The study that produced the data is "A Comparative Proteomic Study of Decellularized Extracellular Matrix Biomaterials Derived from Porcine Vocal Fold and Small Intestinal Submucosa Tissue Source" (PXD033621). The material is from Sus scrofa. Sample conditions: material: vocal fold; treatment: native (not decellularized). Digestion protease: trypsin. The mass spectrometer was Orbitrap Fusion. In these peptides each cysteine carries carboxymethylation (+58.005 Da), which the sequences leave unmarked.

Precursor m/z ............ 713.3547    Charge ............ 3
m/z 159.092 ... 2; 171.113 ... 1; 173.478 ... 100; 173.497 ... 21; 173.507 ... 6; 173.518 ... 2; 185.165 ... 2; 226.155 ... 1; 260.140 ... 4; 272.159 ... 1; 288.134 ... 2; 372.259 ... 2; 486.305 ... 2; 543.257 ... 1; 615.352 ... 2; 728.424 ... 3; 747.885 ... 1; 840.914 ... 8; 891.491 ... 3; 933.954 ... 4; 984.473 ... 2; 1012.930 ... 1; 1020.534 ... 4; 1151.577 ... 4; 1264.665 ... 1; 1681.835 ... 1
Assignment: GITWGEETLMEYLENPKK [confident]
PTMs: none; Calculated mass: 2137.0402 Da; Error: +1.0 ppm; Intensity explained: 22%; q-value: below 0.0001; Precursor neutral mass: 2137.042 Da; Stretches of unproven order: G1-I2, G5-E6, E7-T8, P16-K18
Fragment assignments: 159.092 (immonium W); 171.113 (b2); 272.159 (b3); 372.259 (y3); 486.305 (y4); 615.352 (y5); 728.424 (y6); 747.885 (y12++); 840.914 (y14++); 891.491 (y7); 933.954 (y15++); 984.473 (y16++); 1020.534 (y8); 1151.577 (y9); 1264.665 (y10)